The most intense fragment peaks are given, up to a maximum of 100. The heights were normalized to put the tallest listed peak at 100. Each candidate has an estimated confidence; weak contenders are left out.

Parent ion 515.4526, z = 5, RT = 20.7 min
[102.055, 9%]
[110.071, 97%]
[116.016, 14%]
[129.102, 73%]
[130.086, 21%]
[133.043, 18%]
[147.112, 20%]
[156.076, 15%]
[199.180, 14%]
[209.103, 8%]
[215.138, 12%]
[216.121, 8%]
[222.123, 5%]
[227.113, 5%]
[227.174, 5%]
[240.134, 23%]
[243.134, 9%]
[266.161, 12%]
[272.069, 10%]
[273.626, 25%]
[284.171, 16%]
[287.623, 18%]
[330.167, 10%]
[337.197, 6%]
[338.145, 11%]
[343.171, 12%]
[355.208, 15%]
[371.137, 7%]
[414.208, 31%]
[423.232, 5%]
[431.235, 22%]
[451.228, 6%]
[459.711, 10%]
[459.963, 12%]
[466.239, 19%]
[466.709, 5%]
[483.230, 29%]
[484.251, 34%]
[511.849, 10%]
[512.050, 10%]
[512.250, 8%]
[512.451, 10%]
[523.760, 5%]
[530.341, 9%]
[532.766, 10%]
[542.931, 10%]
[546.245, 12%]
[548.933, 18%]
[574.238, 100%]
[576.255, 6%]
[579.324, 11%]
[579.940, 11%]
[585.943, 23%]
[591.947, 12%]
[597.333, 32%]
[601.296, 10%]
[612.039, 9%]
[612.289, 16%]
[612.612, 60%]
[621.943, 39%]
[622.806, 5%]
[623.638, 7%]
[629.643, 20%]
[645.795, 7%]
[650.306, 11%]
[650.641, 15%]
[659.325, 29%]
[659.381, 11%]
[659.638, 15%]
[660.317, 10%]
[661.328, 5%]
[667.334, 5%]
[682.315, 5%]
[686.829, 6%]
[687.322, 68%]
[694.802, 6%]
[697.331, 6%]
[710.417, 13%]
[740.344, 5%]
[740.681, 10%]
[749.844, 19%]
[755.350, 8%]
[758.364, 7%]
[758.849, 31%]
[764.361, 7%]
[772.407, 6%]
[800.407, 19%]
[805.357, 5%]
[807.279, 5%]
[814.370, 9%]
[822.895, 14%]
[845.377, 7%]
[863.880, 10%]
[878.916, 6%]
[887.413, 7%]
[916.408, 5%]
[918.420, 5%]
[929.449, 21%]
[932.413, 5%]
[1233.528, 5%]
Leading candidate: ARDAC(cam)IIEKGEEHC(cam)GHLIEAHK (high, 99%)
Modified residues: carbamidomethylation on C5 and carbamidomethylation on C14 | Molecular formula: C107H173N35O35S2 | Monoisotopic mass: 2572.2275 Da | Explained intensity: 69% | Bonds covered: 16 of 21 | Protein: Cytochrome c oxidase copper chaperone (COX17, Q14061) | Measured neutral mass: 2572.227 Da
Explained peaks: 102.055 imm E, 110.071 imm H, 129.102 y(1)-H2O, 130.086 y(1)-NH3, 133.043 imm C(cam), 147.112 y(1), 199.180 internal-II-CO, 209.103 internal-AH, 215.138 internal-IE-CO, 227.174 internal-II, 243.134 internal-IE, 266.161 y(2)-H2O, 284.171 y(2), 287.623 b(5)++, 337.197 y(3)-H2O, 338.145 internal-EAH, 343.171 b(3), 355.208 y(3), 414.208 b(4), 451.228 internal-IEAH, 466.239 y(4)-H2O, 484.251 y(4), 511.849 precursor-H2O^5, 512.050 precursor-NH3^5, 512.250 precursor-NH3^5 iso1, 512.451 precursor-NH3^5 iso2, 523.760 y(9)-H2O++, 532.766 y(9)++, 546.245 a(5), 548.933 y(14)+++, 574.238 b(5), 576.255 b(15)+++, 579.324 y(5)-H2O, 591.947 y(15)+++, 597.333 y(5), 601.296 y(10)++, 621.943 b(16)+++, 629.643 y(16)+++, 659.325 a(6), 659.638 b(17)+++, 667.334 y(17)+++, 686.829 b(12)++, 687.322 b(6), 697.331 b(18)+++, 710.417 y(6), 740.344 b(19)+++, 740.681 b(19)+++ iso1, 749.844 y(13)-H2O++, 755.350 b(13)++, 758.849 y(13)++, 772.407 a(7), 800.407 b(7), 822.895 y(14)++, 863.880 b(15)++, 887.413 y(15)++, 929.449 b(8), 932.413 b(16)++

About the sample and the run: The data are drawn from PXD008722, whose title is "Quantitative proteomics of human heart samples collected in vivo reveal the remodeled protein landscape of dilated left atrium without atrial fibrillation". Sample organism: Homo sapiens. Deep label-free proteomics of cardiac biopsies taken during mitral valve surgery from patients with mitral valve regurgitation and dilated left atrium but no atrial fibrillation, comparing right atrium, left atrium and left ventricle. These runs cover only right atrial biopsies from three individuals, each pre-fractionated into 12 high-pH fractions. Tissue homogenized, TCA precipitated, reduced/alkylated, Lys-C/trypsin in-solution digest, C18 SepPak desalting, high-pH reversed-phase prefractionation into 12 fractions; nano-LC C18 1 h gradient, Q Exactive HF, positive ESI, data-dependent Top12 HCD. Recorded for this sample: material: right atrium biopsy; clinical group: mitral valve regurgitation; fraction: 12. The proteins were cleaved with trypsin. The peptide ions were fragmented by HCD.